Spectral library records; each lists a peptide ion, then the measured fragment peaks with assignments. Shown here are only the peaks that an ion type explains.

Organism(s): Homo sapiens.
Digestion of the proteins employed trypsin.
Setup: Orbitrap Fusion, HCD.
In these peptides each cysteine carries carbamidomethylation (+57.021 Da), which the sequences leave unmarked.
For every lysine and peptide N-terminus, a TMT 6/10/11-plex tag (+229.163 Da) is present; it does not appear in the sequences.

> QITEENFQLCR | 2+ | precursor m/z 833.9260
120.081	39% (immonium F)
133.043	10% (immonium C(cam))
158.092	12% (y1-NH3)
175.119	49% (y1)
230.170	100% (cleaved tag)
276.133	7% (internal FQ)
318.123	26% (y2-NH3)
330.233	41% (a1)
335.150	9% (y2)
358.228	93% (b1)
390.177	7% (internal NFQ)
431.208	9% (y3-NH3)
443.320	12% (a2)
448.234	10% (y3)
471.312	34% (b2)
474.181	5% (internal TEEN)
559.266	5% (y4-NH3)
572.362	18% (b3)
576.289	6% (y4)
701.402	26% (b4)
723.359	8% (y5)
802.451	5% (a5)
820.373	7% (y6-NH3)
824.919	5% (precursor-H2O^2+)
825.416	15% (precursor-NH3^2+)
830.447	29% (b5)
837.403	22% (y6)
927.466	5% (b6-NH3)
944.487	43% (b6)
966.443	19% (y7)
1063.566	9% (a7)
1091.559	19% (b7)
1095.487	16% (y8)
1196.534	40% (y9)
1219.616	16% (b8)
1309.620	38% (y10)
Match confidence: 99%